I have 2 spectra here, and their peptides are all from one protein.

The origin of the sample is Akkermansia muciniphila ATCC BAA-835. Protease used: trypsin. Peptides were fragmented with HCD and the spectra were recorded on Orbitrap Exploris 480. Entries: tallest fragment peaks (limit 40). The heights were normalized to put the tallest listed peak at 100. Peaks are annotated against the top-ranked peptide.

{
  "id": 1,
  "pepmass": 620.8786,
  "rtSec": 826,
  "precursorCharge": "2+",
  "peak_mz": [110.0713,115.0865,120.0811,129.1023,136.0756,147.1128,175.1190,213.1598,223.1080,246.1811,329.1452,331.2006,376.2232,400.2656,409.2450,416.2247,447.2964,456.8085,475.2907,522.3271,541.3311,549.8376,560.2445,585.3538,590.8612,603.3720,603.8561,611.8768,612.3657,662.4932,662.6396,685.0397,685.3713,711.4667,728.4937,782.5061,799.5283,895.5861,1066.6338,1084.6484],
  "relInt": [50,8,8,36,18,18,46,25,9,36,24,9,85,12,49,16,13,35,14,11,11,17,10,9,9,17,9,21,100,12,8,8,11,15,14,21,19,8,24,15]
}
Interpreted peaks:
m/z 115.0865: a2
m/z 175.1190: y1
m/z 329.1452: b4
m/z 400.2656: y7^2
m/z 456.8085: y8^2
m/z 541.3311: y10-NH3^2
m/z 549.8376: y10^2
m/z 585.3538: y11^2
m/z 611.8768: prec-H2O^2
m/z 612.3657: prec-NH3^2
m/z 711.4667: y6-NH3
m/z 728.4937: y6
m/z 782.5061: y7-NH3
m/z 799.5283: y7
m/z 895.5861: y8-NH3
m/z 1066.6338: b11
Peptide: AAGEIAGLKVRR
Match confidence: 0.99

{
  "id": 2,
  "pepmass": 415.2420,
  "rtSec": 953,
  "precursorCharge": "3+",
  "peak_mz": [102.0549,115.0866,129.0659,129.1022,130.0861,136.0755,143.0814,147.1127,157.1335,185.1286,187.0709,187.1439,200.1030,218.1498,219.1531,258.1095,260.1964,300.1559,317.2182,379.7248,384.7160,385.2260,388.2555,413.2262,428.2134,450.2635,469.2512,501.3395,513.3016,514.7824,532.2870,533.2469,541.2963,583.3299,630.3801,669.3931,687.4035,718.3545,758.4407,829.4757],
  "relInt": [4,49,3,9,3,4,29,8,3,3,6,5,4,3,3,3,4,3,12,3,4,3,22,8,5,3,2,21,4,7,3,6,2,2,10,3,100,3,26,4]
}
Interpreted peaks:
m/z 102.0549: imm(E)
m/z 115.0866: AA-CO internal
m/z 129.0659: AG internal
m/z 129.1022: y1-H2O
m/z 130.0861: y1-NH3
m/z 143.0814: AA internal
m/z 147.1127: y1
m/z 157.1335: IA-CO internal
m/z 185.1286: IA internal
m/z 187.0709: GE internal
m/z 200.1030: AAG internal
m/z 258.1095: AGE internal
m/z 260.1964: y2
m/z 300.1559: GEI internal
m/z 317.2182: y3
m/z 379.7248: y8^2
m/z 388.2555: y4
m/z 501.3395: y5
m/z 630.3801: y6
m/z 669.3931: y7-H2O
m/z 687.4035: y7
m/z 758.4407: y8
m/z 829.4757: y9
Peptide: NATKAAGEIAGLK
Match confidence: 0.90

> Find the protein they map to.
Chaperone protein DnaK (dnaK, B2UKV6).

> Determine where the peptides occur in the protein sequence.
NATKAAGEIAGLK (154-166), AAGEIAGLKVRR (158-169).

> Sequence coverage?
Of 642 residues, they cover 16 (2%).